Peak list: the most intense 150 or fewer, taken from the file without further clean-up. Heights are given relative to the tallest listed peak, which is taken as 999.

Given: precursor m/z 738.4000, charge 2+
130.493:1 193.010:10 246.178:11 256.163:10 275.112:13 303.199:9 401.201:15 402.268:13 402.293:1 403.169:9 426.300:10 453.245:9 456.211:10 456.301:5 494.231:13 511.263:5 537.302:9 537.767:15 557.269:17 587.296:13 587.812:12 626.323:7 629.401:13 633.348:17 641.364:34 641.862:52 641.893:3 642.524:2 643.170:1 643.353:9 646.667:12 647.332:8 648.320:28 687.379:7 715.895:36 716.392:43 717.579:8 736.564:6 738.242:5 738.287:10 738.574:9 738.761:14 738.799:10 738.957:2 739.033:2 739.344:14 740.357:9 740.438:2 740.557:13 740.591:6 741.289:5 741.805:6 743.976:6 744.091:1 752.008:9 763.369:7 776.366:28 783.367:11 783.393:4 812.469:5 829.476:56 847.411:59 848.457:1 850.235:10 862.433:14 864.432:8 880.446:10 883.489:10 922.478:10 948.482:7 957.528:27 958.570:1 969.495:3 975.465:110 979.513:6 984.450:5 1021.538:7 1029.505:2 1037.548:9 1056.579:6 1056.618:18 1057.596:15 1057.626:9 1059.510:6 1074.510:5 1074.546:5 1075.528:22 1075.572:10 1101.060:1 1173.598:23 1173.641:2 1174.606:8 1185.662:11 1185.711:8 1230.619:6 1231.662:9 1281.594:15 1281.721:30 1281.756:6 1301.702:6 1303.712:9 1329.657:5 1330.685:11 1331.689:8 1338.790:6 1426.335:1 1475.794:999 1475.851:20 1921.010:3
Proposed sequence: [Carbamidomethyl]-HPQVQEAQVVGVK
Confidence: 70%
Other candidates: H[Carbamidomethyl]PQVQEAQVVGVK (15%)
These differ only in where the modification sits.
Protein's organism: Mus musculus
Measured neutral mass: 1474.785 Da
Assigned peaks for the leading candidate:
1475.794: p
975.465: b8
847.411: b7
829.476: y8
641.862: y12^2 13C
641.364: y12^2
1281.721: y12
776.366: b6
957.528: y9
1173.598: b10
1056.618: y10
537.767: b9^2
587.296: b10^2
629.401: y6
402.268: y4
246.178: y2
256.163: internal-VVG
303.199: y3
453.245: internal-PQVQ
403.169: b3-NH3
1057.626: y10 13C
647.332: b5
1174.606: b10 13C
1230.619: b11
1074.546: b9

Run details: Organism: Mus musculus. Sample conditions: material: sperm; genotype: wild type; extract: urea lysate, trypsin digest. Peptides were generated by digestion with trypsin. Spectra from timsTOF Pro.